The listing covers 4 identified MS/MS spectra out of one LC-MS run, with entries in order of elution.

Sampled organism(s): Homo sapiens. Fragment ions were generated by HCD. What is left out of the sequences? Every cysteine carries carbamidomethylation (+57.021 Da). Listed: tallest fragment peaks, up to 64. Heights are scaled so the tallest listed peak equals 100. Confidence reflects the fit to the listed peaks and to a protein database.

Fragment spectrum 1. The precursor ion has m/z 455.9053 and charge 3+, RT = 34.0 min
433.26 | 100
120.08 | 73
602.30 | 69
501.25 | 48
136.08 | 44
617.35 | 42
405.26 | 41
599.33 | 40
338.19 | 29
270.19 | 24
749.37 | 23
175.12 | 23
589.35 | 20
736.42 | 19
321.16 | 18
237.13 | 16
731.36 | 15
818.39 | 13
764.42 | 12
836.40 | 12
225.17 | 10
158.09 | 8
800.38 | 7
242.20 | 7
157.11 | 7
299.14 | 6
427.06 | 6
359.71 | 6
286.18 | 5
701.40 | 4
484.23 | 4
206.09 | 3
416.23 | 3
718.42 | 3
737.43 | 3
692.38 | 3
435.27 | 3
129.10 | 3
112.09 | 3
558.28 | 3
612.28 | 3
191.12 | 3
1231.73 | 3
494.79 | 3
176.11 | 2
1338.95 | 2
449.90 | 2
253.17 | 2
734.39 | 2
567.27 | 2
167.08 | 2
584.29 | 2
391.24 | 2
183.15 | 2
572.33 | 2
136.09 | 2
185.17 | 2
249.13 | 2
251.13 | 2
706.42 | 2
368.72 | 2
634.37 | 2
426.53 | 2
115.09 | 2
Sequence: RIYPSFTYYR
Confidence in the match: 0.99
Matched peaks:
imm R-NH3	112.09
imm F	120.08
imm Y	136.08
y1-H2O	157.11
y1-NH3	158.09
y1	175.12
a2	242.20
int FT	249.13
y3 2+	251.13
b2-NH3	253.17
b2	270.19
y2-NH3	321.16
y2	338.19
a3	405.26
b3-NH3	416.23
b3	433.26
precursor-H2O 3+	449.90
y3-NH3	484.23
y3	501.25
a5	589.35
b5-H2O	599.33
y4	602.30
b5	617.35
y5-H2O	731.36
a6	736.42
y5	749.37
b6	764.42
y6-H2O	818.39
y6	836.40

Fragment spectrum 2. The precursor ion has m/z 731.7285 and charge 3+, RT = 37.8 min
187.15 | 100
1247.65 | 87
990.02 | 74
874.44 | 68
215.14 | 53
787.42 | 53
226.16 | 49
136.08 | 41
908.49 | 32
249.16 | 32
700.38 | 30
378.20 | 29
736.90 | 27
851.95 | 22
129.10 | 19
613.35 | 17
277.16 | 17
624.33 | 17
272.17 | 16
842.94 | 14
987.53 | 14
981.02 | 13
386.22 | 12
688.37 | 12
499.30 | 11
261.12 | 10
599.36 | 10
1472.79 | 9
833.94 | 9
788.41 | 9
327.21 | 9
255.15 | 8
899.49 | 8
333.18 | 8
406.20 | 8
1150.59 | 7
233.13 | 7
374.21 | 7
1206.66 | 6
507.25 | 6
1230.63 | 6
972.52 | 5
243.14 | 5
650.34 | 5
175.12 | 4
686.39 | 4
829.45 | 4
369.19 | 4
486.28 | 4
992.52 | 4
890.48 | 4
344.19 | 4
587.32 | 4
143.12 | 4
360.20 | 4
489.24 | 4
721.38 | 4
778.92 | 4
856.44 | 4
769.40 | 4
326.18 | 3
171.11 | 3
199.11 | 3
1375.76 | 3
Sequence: TLYLETPKPYISSSNLNPR
Confidence in the match: 0.99
Matched peaks:
imm Y	136.08
int TP-CO	171.11
y1	175.12
a2	187.15
int TP	199.11
b2	215.14
int PK	226.16
int PY-CO	233.13
int LE	243.14
int LY-CO	249.16
y2-NH3	255.15
int PY	261.12
y2	272.17
int LY	277.16
int LET-H2O	326.18
int TPK	327.21
int LET	344.19
b3-H2O	360.20
y3-NH3	369.19
int PYI	374.21
b3	378.20
y3	386.22
int YLE	406.20
int PKPY	486.28
y4	499.30
int YLET	507.25
int PKPYI	599.36
y5	613.35
y11 2+	624.33
int PKPYIS	686.39
y12 2+	688.37
y6	700.38
b6	721.38
y13 2+	736.90
y7-H2O	769.40
y14-NH3 2+	778.92
y7	787.42
y15-H2O 2+	842.94
y15 2+	851.95
y8-H2O	856.44
y8	874.44
y16-H2O 2+	899.49
y16 2+	908.49
y17-H2O 2+	981.02
y9	987.53
y17 2+	990.02
y10	1150.59
b10	1206.66
y11-NH3	1230.63
y11	1247.65
y12	1375.76
y13	1472.79

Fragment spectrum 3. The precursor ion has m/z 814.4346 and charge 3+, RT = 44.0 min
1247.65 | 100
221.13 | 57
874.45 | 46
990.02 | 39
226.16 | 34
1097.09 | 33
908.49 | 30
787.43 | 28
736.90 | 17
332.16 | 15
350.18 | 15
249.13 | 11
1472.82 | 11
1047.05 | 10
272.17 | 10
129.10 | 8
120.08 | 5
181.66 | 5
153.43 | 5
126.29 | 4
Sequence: TFTLYLETPKPYISSSNLNPR
Confidence in the match: 0.90
Matched peaks:
imm F	120.08
a2	221.13
int PK	226.16
b2	249.13
y2	272.17
b3-H2O	332.16
b3	350.18
y13 2+	736.90
y14 2+	787.43
y8	874.45
y16 2+	908.49
y17 2+	990.02
y19 2+	1097.09
y11	1247.65
y13	1472.82

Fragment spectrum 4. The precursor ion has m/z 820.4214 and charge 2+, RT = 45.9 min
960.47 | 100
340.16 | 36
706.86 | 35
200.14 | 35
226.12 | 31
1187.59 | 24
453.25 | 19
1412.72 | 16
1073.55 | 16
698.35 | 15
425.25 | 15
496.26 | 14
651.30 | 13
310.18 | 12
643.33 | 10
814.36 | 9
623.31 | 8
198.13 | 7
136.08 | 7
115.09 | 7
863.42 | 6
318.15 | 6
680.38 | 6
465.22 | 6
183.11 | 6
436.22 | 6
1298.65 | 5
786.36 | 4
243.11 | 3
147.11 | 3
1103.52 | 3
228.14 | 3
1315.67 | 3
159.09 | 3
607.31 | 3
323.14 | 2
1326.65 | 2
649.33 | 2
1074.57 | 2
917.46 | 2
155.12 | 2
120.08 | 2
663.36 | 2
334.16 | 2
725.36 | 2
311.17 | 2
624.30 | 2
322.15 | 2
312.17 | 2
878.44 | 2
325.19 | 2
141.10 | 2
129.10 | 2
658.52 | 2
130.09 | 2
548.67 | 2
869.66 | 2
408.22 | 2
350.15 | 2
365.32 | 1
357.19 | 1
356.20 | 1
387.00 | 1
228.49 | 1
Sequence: NLPQNLPGYFWYK
Confidence in the match: 0.99
Matched peaks:
imm F	120.08
y1-H2O	129.10
y1-NH3	130.09
imm Y	136.08
y1	147.11
imm W	159.09
int PQ-CO	198.13
a2	200.14
int PQ	226.12
b2	228.14
int QN	243.11
y2	310.18
int PGY	318.15
int WY-CO	322.15
b3	325.19
int FW	334.16
int PQN	340.16
int WY	350.15
int QNL	356.20
a4	425.25
b4-NH3	436.22
b4	453.25
int PGYF	465.22
y3	496.26
y4	643.33
int PGYFW	651.30
b6-NH3	663.36
b6	680.38
y11-NH3 2+	698.35
y11 2+	706.86
int PGYFWY	814.36
y6	863.42
y7	960.47
y8	1073.55
y9	1187.59
y10-NH3	1298.65
y10	1315.67
y11	1412.72